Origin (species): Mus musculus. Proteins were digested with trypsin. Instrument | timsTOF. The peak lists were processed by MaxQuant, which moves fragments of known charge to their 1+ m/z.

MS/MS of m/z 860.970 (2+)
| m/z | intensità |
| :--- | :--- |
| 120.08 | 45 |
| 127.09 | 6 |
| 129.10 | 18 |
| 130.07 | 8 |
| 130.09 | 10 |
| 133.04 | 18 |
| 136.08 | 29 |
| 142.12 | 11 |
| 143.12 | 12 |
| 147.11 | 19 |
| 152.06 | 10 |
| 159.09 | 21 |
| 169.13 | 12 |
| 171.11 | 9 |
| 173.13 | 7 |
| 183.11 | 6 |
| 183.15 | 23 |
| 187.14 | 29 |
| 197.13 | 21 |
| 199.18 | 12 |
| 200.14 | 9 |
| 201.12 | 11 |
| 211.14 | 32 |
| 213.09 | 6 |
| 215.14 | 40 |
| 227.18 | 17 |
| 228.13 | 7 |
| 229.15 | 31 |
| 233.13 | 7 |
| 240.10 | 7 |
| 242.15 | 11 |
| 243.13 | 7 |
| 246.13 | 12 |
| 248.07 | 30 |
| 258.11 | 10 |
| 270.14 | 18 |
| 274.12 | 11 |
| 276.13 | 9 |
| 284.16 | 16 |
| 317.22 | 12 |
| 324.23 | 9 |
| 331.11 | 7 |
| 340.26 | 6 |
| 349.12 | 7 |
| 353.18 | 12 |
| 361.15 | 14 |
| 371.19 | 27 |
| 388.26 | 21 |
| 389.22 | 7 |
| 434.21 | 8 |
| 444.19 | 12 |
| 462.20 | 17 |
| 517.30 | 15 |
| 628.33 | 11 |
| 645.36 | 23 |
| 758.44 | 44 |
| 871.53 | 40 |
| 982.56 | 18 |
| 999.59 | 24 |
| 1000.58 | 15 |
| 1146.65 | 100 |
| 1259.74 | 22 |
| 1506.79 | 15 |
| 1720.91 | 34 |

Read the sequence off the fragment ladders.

Precursor m/z = 860.970, charge = 2+, neutral mass = 1719.925 Da.

We read the y series from the C-terminus, starting from water plus a proton (19.018):
y1 147.11: +128.09 = K
y3 317.22: +170.11 = a mass that would fit A + V, or G + L/I
y4 388.26: +71.04 = A
y5 517.30: +129.04 = E
y6 645.36: +128.06 = Q
y7 758.44: +113.08 = L/I
y8 871.53: +113.09 = L/I
y9 999.59: +128.06 = Q
y10 1146.65: +147.06 = F
y11 1259.74: +113.09 = L/I
y13 1506.79: +247.05 = a mass that would fit C(+57.02) + S
How far from the last y ion to MH+? 214.14 = a mass that would fit L/I + T

The b series is read from the N-terminus and starts from a proton (1.007):
b2 215.14: +214.13 = a mass that would fit L/I + T
b4 462.20: +247.06 = a mass that would fit C(+57.02) + S

These singly charged ions give only part of the sequence: {214.13}{247.06}LFQLLQEA{170.11}K. Mass does not tell L from I, so L stands for either.

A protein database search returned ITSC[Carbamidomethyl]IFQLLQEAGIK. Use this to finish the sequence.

The gap of 214.13 is IT, calculated 214.132.
The gap of 247.06 is SC[Carbamidomethyl], calculated 247.063.
The gap of 170.11 is GI, calculated 170.106.
Total: 1719.923 Da calculated, 1719.925 Da from the precursor.

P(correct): 99%
Identified fragments: 120.08 -> imm. F, 129.10 -> y1-H2O, 130.09 -> y1-NH3, 133.04 -> imm. C(cam), 143.12 -> int GI-CO, 147.11 -> y1, 171.11 -> int GI, 187.14 -> a2, 197.13 -> b2-H2O, 199.18 -> int LL-CO, 215.14 -> b2, 227.18 -> int LL, 240.10 -> int QE-H2O, 242.15 -> int QL, 246.13 -> int C[Carbamidomethyl]I-CO, 248.07 -> int SC[Carbamidomethyl], 258.11 -> int QE, 274.12 -> int C[Carbamidomethyl]I, 276.13 -> int FQ, 284.16 -> b3-H2O, 317.22 -> y3, 331.11 -> int TSC[Carbamidomethyl]-H2O, 349.12 -> int TSC[Carbamidomethyl], 353.18 -> int LQE-H2O, 361.15 -> int SC[Carbamidomethyl]I, 371.19 -> int LQE, 388.26 -> y4, 389.22 -> int IFQ, 434.21 -> a4, 444.19 -> b4-H2O, 462.20 -> b4, 517.30 -> y5, 628.33 -> y6-NH3, 645.36 -> y6, 758.44 -> y7, 871.53 -> y8, 982.56 -> y9-NH3, 999.59 -> y9, 1146.65 -> y10, 1259.74 -> y11, 1506.79 -> y13